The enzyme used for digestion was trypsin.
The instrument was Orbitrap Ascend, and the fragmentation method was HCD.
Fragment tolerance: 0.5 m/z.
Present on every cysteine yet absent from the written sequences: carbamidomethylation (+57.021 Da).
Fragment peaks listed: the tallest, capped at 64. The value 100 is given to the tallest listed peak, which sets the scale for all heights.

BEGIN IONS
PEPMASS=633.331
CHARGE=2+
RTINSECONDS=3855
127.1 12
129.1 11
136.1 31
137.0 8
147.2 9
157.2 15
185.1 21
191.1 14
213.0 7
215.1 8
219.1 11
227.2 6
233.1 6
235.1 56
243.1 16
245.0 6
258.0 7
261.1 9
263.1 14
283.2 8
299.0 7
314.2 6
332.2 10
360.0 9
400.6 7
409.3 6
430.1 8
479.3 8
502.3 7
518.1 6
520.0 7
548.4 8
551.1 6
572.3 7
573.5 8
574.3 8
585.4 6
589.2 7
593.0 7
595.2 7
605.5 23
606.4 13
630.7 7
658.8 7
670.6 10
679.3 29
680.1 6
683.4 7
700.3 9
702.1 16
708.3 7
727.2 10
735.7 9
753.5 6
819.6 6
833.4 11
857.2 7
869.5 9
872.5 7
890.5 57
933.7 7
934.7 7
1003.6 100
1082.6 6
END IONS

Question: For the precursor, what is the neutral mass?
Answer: 1264.647 Da. Working: subtract the proton mass 1.00728 from the m/z, then multiply by 2.

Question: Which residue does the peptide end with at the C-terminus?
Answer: Arginine, R.

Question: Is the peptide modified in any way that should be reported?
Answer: Yes, report a heavy SILAC label on R10.

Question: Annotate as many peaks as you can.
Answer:
- y(1), 185.1
- a(2), 235.1
- b(2)-H2O, 245.0
- b(2), 263.1
- y(2)-H2O, 314.2
- y(2), 332.2
- y(8)²⁺, 502.3
- y(4), 574.3
- y(6), 833.4
- y(7)-H2O, 872.5
- y(7), 890.5
- y(8), 1003.6

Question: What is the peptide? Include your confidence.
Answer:
  YVLGMQELFR[+10.0083] [secure, 99%]